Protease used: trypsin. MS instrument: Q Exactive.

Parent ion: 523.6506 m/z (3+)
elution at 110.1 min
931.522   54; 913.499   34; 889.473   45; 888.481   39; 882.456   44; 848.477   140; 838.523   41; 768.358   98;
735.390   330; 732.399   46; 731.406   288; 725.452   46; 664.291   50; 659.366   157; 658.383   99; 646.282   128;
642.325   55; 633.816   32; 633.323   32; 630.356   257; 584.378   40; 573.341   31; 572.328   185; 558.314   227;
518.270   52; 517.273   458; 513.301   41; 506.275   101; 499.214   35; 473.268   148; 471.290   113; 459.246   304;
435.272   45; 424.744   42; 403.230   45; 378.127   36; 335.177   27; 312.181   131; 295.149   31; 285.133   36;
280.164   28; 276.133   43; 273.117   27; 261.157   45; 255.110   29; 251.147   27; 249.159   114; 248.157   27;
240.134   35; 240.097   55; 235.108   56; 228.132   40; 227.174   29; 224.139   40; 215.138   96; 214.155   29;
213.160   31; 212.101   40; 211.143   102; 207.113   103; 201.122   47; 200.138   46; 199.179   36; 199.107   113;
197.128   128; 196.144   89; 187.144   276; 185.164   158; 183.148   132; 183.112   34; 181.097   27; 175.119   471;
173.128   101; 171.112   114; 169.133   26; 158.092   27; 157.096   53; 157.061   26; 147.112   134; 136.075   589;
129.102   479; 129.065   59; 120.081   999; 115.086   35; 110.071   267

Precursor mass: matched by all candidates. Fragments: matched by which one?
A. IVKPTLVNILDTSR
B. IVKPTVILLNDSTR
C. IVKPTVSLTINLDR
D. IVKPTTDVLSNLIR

C - IVKPTVSLTINLDR. For the b and y ions, the match counts are 2 for A, 3 for B, 8 for C and 2 for D.

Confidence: very strong
Fragment assignments:
* 175.12 = y1
* 403.23 = y3
* 517.27 = y4
* 630.36 = y5
* 731.41 = y6
* 931.52 = y8
* 213.16 = b2
* 725.45 = b7
* 158.09 = y1-NH3
* 273.12 = y2-NH3
* 211.14 = b4-NH3^2
* 185.16 = a2